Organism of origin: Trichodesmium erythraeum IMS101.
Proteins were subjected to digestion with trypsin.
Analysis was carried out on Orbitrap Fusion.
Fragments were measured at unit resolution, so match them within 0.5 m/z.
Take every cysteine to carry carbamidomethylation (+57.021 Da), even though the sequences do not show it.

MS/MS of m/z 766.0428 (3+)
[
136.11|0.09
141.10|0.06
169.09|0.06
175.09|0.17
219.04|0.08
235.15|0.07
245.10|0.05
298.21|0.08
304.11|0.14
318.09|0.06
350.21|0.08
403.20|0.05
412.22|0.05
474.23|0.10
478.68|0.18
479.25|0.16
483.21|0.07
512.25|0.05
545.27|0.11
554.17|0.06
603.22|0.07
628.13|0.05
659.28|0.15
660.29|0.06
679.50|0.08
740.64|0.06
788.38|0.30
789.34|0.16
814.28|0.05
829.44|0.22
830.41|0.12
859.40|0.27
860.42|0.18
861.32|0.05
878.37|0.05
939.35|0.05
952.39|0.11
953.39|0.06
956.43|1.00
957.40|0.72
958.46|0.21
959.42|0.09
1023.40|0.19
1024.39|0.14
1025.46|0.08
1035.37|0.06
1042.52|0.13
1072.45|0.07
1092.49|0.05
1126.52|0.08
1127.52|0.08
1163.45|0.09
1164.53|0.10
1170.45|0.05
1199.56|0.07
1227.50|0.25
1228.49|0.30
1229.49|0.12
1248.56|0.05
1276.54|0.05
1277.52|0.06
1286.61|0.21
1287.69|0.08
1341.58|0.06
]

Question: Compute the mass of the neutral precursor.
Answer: Computed: 2295.107 Da. Method: (m/z − 1.00728) × 3.

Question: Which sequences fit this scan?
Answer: VLHPM(ox)GWDAFGLPAENAAIDR (very strong)

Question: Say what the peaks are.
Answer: 175.09 [y1]; 350.21 [b3]; 403.20 [y3]; 474.23 [y4]; 478.68 [y9++]; 512.25 [b9++]; 545.27 [y5]; 659.28 [y6]; 660.29 [y6 M+1]; 788.38 [y7]; 789.34 [y7 M+1]; 859.40 [y8]; 860.42 [y8 M+1]; 952.39 [b8]; 953.39 [b8 M+1]; 956.43 [y9]; 957.40 [y9 M+1]; 1023.40 [b9]; 1024.39 [b9 M+1]; 1042.52 [y19++]; 1126.52 [y11]; 1170.45 [b10]; 1227.50 [b11]

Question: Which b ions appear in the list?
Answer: b3, b8, b9, b10 and b11.